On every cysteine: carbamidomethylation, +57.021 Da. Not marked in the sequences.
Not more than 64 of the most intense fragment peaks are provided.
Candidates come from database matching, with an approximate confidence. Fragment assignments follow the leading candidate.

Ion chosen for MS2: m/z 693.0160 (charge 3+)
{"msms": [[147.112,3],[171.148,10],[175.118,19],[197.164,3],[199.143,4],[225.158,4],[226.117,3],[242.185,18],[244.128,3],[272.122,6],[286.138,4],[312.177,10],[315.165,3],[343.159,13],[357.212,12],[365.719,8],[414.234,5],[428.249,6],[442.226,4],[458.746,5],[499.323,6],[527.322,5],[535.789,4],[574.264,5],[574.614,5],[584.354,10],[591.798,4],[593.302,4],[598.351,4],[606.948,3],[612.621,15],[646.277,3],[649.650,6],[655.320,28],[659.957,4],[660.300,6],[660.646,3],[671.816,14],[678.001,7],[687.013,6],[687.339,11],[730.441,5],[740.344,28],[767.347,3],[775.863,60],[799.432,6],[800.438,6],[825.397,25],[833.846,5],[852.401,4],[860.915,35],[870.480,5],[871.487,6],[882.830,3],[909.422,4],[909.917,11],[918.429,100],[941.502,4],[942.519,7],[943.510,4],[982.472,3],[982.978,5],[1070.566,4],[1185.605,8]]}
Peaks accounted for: y1+ 175.118, y6++ 365.719, y8++ 458.746, y10++ 591.798, y11++ 671.816, y12++ 740.344, y13++ 775.863, y14++ 825.397, y15++ 860.915, y16++ 918.429, y16+++ 612.621, y17++ 982.472, y17+++ 655.320, b2+ 242.185, b3+ 357.212, b4+ 428.249, b5+ 527.322, b6+ 598.351, y13-NH3++ 767.347, y15-NH3++ 852.401, y16-H2O++ 909.422, y16-NH3++ 909.917, b2-NH3+ 225.158, a5+ 499.323, parent-H2O+++ 687.013, parent-NH3+++ 687.339, int. KD 244.128, int. DAV 286.138, int. KDA 315.165, int. KDAV 414.234, y17++ M+1 982.978
Hits:
- LKDAVAHCHEADRNTALR: 0.99
PTMs: only the fixed ones | Chemical formula: C85H141N31O28S | Error: -1.0 ppm | Intensity explained: 72% | Bonds covered: 11 of 17 | Species: Mus musculus | Observed mass: 2076.026 Da | Order taken from the database: H9-E10, A11-D12, R13-L17

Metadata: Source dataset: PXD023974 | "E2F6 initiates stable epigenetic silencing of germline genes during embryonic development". Sampled organism(s): Mus musculus. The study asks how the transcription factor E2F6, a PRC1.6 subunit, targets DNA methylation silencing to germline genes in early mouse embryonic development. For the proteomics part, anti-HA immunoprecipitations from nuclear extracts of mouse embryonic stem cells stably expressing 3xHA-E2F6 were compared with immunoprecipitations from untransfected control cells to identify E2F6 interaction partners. Recorded for this sample: strain: E14TG2a embryonic stem cells; material: nuclear extract; genotype: control (no tagged E2F6); treatment: anti-HA immunoprecipitation. Tandem mass spectra were obtained on Q Exactive Plus.